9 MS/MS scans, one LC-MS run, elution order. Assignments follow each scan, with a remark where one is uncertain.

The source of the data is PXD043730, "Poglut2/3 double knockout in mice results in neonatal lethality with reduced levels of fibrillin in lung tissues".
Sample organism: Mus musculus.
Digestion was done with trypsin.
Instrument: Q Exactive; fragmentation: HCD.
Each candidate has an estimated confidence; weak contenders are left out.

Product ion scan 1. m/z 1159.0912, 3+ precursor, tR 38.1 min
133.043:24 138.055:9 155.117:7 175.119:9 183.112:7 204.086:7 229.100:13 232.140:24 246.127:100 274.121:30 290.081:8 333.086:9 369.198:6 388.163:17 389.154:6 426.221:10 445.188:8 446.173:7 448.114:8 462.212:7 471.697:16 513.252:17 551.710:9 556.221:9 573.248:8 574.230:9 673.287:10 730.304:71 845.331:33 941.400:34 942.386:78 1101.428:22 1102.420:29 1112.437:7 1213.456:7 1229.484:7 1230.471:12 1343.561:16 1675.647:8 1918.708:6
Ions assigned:
  133.043 a_1+
  175.119 y_1+
  232.140 y_2+
  246.127 a_2+
  274.121 b_2+
  290.081 internal C(cam)E
  333.086 internal DC(cam)G
  369.198 y_3+
  388.163 b_3+
  426.221 y_4+
  445.188 b_4+
  446.173 internal C(cam)GDL
  448.114 internal C(cam)DDG
  471.697 y_9++
  513.252 y_5+
  551.710 y_10++
  556.221 b_5-NH3+
  573.248 b_5+
  673.287 y_6+
  730.304 y_7+
  845.331 y_8+
  942.386 y_9+
  1102.420 y_10+
  1112.437 y_21++
  1213.456 y_11-NH3+
  1230.471 y_11+
  1343.561 y_12+
  1675.647 y_15+
  1918.708 y_18+
Candidates, best first:
- C(cam)LNGQC(cam)EC(cam)DDGFTGADC(cam)GDLQC(cam)PN(deam)GC(cam)SGHGR | near certain, 99%
Precursor mass error: +1.0 ppm; Matched intensity: 82%; Backbone bonds with an ion: 19 of 30; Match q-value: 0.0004; Taxon: Mus musculus; Precursor neutral mass: 3474.252 Da

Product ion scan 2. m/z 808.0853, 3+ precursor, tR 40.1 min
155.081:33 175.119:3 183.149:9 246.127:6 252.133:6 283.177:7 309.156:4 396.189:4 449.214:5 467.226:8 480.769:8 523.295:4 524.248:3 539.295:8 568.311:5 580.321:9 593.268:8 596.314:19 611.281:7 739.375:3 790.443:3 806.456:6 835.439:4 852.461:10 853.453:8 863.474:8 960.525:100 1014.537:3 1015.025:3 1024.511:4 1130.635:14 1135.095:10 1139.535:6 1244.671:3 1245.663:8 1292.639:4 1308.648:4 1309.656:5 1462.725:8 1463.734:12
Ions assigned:
  155.081 b_2+
  175.119 y_1+
  252.133 b_3+
  283.177 internal PGK
  309.156 b_4+
  396.189 b_5+
  449.214 b_6-H2O+
  467.226 b_6+
  480.769 y_10++
  524.248 b_7+
  539.295 y_5+
  568.311 internal PGKDGL
  593.268 b_8-H2O+
  596.314 y_6+
  611.281 b_8+
  806.456 y_8+
  863.474 y_9+
  960.525 y_10+
  1130.635 y_12+
  1244.671 y_13+
  1292.639 b_15+
  1462.725 b_17+
  1463.734 b_17+ isotope
Candidates, best first:
- GPPGSAGSPGKDGLNGLPGPIGPP(ox)GPR | likely, 65%
Precursor neutral mass: 2421.234 Da

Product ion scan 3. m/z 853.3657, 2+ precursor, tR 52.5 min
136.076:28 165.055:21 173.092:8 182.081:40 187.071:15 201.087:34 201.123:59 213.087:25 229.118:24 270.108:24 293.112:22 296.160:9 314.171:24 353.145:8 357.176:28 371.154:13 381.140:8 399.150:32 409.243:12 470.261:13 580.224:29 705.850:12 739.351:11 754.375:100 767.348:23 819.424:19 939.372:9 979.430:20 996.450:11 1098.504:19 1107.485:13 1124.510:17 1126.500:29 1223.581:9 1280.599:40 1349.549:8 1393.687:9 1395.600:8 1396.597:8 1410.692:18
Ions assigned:
  136.076 immonium Y
  182.081 y_1+
  201.123 a_2+
  229.118 b_2+
  270.108 internal PDG
  293.112 y_2-H2O+
  357.176 b_3+
  399.150 internal PDGE
  470.261 b_4+
  580.224 y_5+
  739.351 a_6+
  767.348 b_6+
  939.372 y_8+
  979.430 b_8+
  1098.504 a_9+
  1126.500 b_9+
  1349.549 y_11+
  1395.600 b_12+
  1396.597 b_12+ isotope
Candidates, best first:
- DLQLC(cam)HPDFPDGEY | near certain, 99%
Precursor mass error: +4.6 ppm; Matched intensity: 51%; Backbone bonds with an ion: 8 of 13; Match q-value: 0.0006; Taxon: Mus musculus; Precursor neutral mass: 1704.717 Da

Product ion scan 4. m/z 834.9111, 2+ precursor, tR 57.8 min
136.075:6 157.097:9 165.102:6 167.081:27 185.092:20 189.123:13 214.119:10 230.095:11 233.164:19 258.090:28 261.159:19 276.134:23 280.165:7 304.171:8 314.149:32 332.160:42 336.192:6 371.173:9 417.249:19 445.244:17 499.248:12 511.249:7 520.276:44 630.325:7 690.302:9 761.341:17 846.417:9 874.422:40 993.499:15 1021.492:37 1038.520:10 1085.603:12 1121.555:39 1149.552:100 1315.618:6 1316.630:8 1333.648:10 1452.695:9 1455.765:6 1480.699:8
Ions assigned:
  157.097 internal PS-CO
  167.081 internal PS-H2O
  185.092 internal PS
  189.123 y_2+
  230.095 internal C(cam)P-CO
  233.164 internal IF-CO
  258.090 internal C(cam)P
  261.159 internal IF
  276.134 internal FQ
  314.149 internal PSF-H2O
  332.160 internal PSF
  336.192 y_3+
  445.244 internal PSFL
  511.249 b_8++
  520.276 y_5+
  630.325 y_6-H2O+
  690.302 b_5+
  761.341 b_6+
  874.422 b_7+
  993.499 a_8+
  1021.492 b_8+
  1121.555 a_9+
  1149.552 b_9+
  1315.618 b_11-H2O+
  1316.630 b_11-H2O+ isotope
  1480.699 b_12+
Candidates, best first:
- FRC(cam)PEAIFQPSFLG | toss-up, 50%
- FRC(cam)PEALFQPSFLG | toss-up, 50%
The sequence fits with Ile and with Leu.
Precursor neutral mass: 1667.808 Da

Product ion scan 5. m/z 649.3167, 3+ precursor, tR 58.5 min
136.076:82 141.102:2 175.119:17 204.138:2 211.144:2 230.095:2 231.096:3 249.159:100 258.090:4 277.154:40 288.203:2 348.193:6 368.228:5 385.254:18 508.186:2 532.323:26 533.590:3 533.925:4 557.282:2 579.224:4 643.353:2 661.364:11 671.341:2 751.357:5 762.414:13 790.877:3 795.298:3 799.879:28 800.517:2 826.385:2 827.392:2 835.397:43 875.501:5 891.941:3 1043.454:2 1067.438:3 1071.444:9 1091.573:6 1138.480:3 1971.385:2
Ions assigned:
  136.076 immonium Y
  175.119 y_1+
  211.144 internal PL
  230.095 internal PC(cam)-CO
  231.096 internal TE
  249.159 a_2+
  258.090 internal PC(cam)
  277.154 b_2+
  288.203 y_2+
  348.193 b_3+
  368.228 y_3-NH3+
  385.254 y_3+
  508.186 internal PC(cam)LD(na)
  532.323 y_4+
  533.590 y_13+++
  533.925 y_13+++ isotope
  643.353 y_5-H2O+
  661.364 y_5+
  671.341 y_11++
  751.357 y_12++
  762.414 y_6+
  790.877 y_13-H2O++
  799.879 y_13++
  826.385 y_14-H2O++
  835.397 y_14++
  875.501 y_7+
  891.941 y_15++
  1043.454 a_9+
  1071.444 b_9+
  1091.573 y_9+
Candidates, best first:
- YIAPC(cam)LDSELTEFPLR and a sodium ion in place of a proton (+21.982 Da), position not fixed by the fragments | very likely, 90%
Taxon: Mus musculus; Precursor neutral mass: 1944.928 Da

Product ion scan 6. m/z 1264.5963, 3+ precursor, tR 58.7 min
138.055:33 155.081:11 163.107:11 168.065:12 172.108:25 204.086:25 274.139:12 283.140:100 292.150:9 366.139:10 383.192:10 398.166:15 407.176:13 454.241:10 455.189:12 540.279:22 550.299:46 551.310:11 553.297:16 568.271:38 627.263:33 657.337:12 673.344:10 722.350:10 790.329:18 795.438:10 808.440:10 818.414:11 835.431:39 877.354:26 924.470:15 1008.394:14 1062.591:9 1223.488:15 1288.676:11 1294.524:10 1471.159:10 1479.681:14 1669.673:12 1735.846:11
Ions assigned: none
Candidates, best first: no peptide assigned
Precursor neutral mass: 3790.767 Da

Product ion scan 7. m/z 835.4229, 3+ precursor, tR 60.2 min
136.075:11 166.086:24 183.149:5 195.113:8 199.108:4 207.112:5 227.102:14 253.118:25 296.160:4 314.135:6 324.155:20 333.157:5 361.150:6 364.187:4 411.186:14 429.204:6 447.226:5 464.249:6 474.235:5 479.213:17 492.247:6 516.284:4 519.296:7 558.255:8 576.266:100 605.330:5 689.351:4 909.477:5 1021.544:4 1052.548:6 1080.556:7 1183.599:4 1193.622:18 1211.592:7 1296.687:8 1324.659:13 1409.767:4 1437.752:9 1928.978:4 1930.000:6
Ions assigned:
  136.075 immonium Y
  166.086 y_1+
  195.113 internal PP
  199.108 internal PE-CO
  227.102 internal PE
  253.118 y_2+
  314.135 internal PES
  324.155 internal PPE
  361.150 b_4-H2O+
  364.187 internal SYL
  411.186 internal PPES
  464.249 a_5+
  474.235 b_5-H2O+
  479.213 y_4+
  492.247 b_5+
  558.255 y_5-H2O+
  576.266 y_5+
  605.330 b_6+
  689.351 y_6+
  1928.978 b_18+
Candidates, best first:
- GASYLLMGQVEENRGPILPPESF | very likely, 90%
Precursor mass error: +2.1 ppm; Matched intensity: 69%; Backbone bonds with an ion: 7 of 22; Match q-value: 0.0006; Taxon: Mus musculus; Precursor neutral mass: 2503.247 Da

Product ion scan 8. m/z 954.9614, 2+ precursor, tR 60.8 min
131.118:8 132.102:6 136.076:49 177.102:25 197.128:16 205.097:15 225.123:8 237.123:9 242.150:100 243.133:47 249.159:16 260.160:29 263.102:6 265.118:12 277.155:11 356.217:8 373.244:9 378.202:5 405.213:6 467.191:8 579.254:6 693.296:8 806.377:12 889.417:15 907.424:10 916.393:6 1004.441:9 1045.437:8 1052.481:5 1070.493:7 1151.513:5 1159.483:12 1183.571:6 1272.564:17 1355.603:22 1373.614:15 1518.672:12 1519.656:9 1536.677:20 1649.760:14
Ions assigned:
  132.102 y_1+
  136.076 immonium Y
  177.102 a_2+
  205.097 b_2+
  237.123 internal TY-CO
  242.150 y_2-H2O+
  243.133 y_2-NH3+
  249.159 internal YL-CO
  260.160 y_2+
  263.102 internal FD
  265.118 internal TY
  277.155 internal YL
  356.217 y_3-NH3+
  373.244 y_3+
  378.202 internal LTY
  405.213 internal YLQ
  467.191 b_4+
  579.254 internal PNTHE
  693.296 internal PNTHEN
  889.417 b_15++
  916.393 b_8+
  1045.437 b_9+
  1159.483 b_10+
  1272.564 b_11+
  1355.603 b_12-H2O+
  1373.614 b_12+
  1518.672 b_13-H2O+
  1519.656 b_13-NH3+
  1536.677 b_13+
  1649.760 b_14+
Candidates, best first:
- GFFDPNTHENLTYLQL | near certain, 99%
Precursor mass error: +1.5 ppm; Matched intensity: 86%; Backbone bonds with an ion: 10 of 15; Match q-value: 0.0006; Precursor neutral mass: 1907.908 Da

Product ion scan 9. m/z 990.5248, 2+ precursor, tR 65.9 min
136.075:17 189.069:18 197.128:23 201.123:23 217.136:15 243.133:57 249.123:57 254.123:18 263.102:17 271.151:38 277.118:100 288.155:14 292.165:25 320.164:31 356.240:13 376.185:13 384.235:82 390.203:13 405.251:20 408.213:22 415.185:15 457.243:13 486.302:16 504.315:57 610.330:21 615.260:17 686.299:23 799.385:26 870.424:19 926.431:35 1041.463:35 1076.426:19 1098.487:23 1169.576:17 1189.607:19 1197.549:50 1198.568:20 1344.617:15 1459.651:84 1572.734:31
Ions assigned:
  136.075 immonium Y
  320.164 y_3+
  405.251 b_3+
  486.302 b_4-H2O+
  504.315 b_4+
  1189.607 b_11+
Candidates, best first:
- IYKVPSTEAEALASSLMGL | toss-up, 60%
Precursor neutral mass: 1979.035 Da